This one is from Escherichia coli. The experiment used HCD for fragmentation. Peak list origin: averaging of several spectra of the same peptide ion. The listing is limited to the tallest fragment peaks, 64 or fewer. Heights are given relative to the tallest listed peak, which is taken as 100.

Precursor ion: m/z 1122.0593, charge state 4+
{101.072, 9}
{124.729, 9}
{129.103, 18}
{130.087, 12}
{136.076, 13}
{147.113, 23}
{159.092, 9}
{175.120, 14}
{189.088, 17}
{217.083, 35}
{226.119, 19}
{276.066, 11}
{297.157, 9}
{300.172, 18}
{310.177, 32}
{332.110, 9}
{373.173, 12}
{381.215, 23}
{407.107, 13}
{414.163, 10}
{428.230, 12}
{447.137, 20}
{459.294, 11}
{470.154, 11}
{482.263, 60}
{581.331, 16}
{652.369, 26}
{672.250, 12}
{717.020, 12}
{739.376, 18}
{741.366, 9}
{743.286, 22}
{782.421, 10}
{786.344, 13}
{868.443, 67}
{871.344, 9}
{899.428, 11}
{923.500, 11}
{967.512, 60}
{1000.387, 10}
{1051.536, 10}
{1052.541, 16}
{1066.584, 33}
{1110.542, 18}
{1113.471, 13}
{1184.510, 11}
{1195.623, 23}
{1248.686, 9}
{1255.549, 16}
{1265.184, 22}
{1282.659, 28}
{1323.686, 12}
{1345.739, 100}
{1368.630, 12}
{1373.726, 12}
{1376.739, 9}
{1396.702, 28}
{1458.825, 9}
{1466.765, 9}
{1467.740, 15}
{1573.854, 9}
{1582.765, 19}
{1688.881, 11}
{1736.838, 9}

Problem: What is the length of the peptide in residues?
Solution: Peptide length = 44 residues.

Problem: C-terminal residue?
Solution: Lysine (K)

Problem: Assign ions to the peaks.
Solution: y1 (147.113), y2 (310.177), y3 (381.215), y4 (482.263), y5 (581.331), y6 (652.369), y8 (868.443), y9 (967.512), y10 (1066.584), y11 (1195.623), y12 (1282.659), y13 (1396.702), y14 (1467.740), y15 (1582.765), b2 (217.083), b3 (332.110), b4 (447.137), b6 (672.250), b7 (743.286), b8 (871.344), b9 (1000.387), b10 (1113.471), b11 (1184.510), b12 (1255.549), b13 (1368.630), b22++ (1110.542), y1-H2O (129.103), y1-NH3 (130.087), a2 (189.088), internal-PQ (226.119), internal-PQA (297.157), internal-SGLD (373.173), imm. Q (101.072), imm. Y (136.076)

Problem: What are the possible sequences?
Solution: SEDDPQAQELAALIADKGPQAALAEISGLDANSEVVSEAVTAYK (99%)

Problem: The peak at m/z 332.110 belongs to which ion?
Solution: The peak at m/z 332.110 is b3: the first 3 residues (SED), charge 1+.

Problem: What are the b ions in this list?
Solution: b2, b3, b4, b6, b7, b8, b9, b10, b11, b12, b13 and b22.

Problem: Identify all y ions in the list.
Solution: y1, y2, y3, y4, y5, y6, y8, y9, y10, y11, y12, y13, y14 and y15.